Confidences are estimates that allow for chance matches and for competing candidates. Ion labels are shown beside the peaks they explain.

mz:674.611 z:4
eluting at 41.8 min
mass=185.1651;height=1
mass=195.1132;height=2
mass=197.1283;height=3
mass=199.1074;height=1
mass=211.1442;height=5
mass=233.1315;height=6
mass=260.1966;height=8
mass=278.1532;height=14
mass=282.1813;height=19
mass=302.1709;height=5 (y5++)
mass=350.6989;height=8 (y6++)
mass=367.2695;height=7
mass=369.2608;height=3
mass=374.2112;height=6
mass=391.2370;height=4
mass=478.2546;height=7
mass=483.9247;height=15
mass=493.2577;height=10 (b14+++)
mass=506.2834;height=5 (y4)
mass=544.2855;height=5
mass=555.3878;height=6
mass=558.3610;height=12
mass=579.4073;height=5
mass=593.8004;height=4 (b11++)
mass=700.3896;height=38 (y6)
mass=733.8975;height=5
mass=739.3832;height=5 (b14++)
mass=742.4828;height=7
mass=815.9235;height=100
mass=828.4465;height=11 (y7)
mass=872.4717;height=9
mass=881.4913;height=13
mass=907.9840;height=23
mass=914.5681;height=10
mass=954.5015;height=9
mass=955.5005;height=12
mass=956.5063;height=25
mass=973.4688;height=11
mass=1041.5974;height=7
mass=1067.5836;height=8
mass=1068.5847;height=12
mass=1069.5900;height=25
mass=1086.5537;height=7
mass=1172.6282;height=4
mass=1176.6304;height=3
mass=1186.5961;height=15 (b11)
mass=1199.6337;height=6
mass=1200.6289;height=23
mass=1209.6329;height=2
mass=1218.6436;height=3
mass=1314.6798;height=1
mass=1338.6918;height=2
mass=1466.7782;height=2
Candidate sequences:
1) AEEQGAPRPLHPPPPPPVQPPPHPR - 0.90
Modifications: none
Molecular formula: C123H187N37O32
Monoisotopic mass: 2694.4143 Da
Explained intensity: 18%
Bonds covered: 6 of 24
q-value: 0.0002
From protein: Apoptotic chromatin condensation inducer in the nucleus (Acin1, Q9JIX8)
Residues: 1107-1131
Species: Mus musculus
Measured neutral mass: 2694.415 Da
Likely also present: IRVPIKDEEEEKPVVIK, 3+, precursor 674.39. Ions: y2 (260.1966), b3 (369.2608), y5 (555.3878), y11 (1314.6798), b11 (1338.6918), b12 (1466.7782)

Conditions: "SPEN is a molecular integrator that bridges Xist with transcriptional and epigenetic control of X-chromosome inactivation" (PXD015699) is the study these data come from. Biological source: Mus musculus. Experimental condition: material: nuclear extract; extract: GFP-trap immunoprecipitate. Enzyme: trypsin. The mass spectrometer used was Q Exactive HF-X, with HCD as the fragmentation method.